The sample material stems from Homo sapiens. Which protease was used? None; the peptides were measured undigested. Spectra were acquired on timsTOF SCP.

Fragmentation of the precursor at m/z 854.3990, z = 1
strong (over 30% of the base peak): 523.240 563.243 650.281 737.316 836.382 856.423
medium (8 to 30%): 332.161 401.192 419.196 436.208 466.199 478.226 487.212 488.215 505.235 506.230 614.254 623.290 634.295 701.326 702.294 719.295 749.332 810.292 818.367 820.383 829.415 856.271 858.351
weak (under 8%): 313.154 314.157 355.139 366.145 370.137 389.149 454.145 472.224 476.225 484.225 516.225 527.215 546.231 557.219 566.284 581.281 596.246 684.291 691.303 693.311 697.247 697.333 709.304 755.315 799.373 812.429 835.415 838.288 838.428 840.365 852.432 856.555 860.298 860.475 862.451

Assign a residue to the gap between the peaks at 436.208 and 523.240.
They sit 87.032 apart, and that matches serine (S) (residue mass 87.032).

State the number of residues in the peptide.
Peptide length = 9 residues.

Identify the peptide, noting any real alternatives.
SPFSSGSSV (prob. 0.98)

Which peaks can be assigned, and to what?
b(3) 332.161 | b(4)-H2O 401.192 | b(4) 419.196 | y(5) 436.208 | internal-PFSSG 476.225 | a(5) 478.226 | b(5)-H2O 488.215 | y(6)-H2O 505.235 | b(5) 506.230 | y(6) 523.240 | b(6) 563.243 | b(7) 650.281 | b(8)-H2O 719.295 | b(8) 737.316 | prec-H2O 836.382

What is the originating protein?
Neuron navigator 2 (NAV2, Q8IVL1), residues 1549 to 1557.

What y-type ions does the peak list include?
y5 and y6.